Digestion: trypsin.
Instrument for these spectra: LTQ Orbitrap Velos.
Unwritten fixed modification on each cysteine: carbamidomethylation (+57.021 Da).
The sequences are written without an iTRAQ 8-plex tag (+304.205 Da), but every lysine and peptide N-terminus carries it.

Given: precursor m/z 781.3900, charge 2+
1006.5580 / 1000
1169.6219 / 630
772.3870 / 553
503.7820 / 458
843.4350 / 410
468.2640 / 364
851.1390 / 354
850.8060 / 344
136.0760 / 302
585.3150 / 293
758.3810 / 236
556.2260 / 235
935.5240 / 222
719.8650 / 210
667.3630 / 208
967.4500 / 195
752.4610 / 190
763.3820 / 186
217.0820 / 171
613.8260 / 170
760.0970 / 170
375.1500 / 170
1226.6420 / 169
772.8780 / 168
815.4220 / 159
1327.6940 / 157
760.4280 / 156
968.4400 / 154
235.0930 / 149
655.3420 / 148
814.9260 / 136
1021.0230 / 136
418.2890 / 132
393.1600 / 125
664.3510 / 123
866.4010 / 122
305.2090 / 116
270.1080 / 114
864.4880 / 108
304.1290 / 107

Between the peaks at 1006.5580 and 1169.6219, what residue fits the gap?
The two peaks differ by 163.0639; this matches tyrosine (Y), residue mass 163.0633.

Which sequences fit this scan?
INAFNAAYGTES
Chance of being right: 0.99

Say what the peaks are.
235.0930 [y2], 393.1600 [y4], 556.2260 [y5], 864.4880 [b5], 935.5240 [b6], 1006.5580 [b7], 1169.6219 [b8], 1226.6420 [b9], 1327.6940 [b10], 217.0820 [y2-H2O], 375.1500 [y4-H2O], 772.3870 [p-H2O++], 772.8780 [p-NH3++], 136.0760 [immonium Y]